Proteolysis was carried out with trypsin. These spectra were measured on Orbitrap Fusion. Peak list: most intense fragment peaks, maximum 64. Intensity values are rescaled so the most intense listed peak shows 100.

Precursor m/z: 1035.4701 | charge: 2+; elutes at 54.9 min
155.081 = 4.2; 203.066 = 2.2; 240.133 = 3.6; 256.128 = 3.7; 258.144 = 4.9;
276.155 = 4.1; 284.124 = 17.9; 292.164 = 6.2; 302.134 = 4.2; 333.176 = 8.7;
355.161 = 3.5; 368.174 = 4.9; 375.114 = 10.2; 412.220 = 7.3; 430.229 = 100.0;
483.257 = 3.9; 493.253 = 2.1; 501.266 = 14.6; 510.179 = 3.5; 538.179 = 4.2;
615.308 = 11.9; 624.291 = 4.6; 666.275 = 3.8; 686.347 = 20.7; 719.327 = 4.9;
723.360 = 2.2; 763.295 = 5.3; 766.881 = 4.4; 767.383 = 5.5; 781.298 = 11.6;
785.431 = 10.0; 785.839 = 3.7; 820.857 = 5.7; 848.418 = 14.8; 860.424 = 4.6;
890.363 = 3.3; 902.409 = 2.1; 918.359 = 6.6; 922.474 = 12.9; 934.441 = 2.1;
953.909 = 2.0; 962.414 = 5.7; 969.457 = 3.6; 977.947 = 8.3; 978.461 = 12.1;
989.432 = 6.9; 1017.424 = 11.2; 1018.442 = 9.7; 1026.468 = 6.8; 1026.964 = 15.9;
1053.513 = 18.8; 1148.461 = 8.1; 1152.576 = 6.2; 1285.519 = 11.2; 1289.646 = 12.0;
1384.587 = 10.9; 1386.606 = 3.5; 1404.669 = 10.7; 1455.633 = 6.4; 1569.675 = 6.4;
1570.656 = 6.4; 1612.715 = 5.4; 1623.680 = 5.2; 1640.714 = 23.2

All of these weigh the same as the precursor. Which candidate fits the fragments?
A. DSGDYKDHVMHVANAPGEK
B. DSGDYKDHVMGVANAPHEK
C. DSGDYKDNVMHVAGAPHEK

A
Matching the b and y ions to the spectrum gives 30 for A, 19 for B and 13 for C.

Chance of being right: 99%
Fragment assignments: 430.229 [y4], 1640.714 [b15], 686.347 [y7], 1053.513 [y10], 284.124 [int(PGE)], 1026.964 [p-NH3++], 848.418 [y15++], 501.266 [y5], 922.474 [y9], 1289.646 [y12], 615.308 [y6], 781.298 [b7], 1017.424 [b9], 1285.519 [b11], 1384.587 [b12], 1404.669 [y13], 375.114 [b4], 333.176 [y3], 977.947 [y18++], 1148.461 [b10], 412.220 [y4-H2O], 989.432 [a9], 1026.468 [p-H2O++], 918.359 [b8], 1569.675 [b14], 1455.633 [b13], 292.164 [int(YK)], 1152.576 [y11], 820.857 [b15++], 962.414 [b18++], 767.383 [y14++ 13C], 1612.715 [a15], 763.295 [b7-H2O], 1623.680 [b15-NH3], 258.144 [y2-H2O], 368.174 [int(HVM)], 766.881 [y14++], 155.081 [int(PG)], 538.179 [b5], 276.155 [y2], 483.257 [y5-H2O], 666.275 [b6], 510.179 [a5], 355.161 [int(APGE)], 890.363 [a8], 203.066 [b2], 934.441 [y17++], 953.909 [b18-NH3++]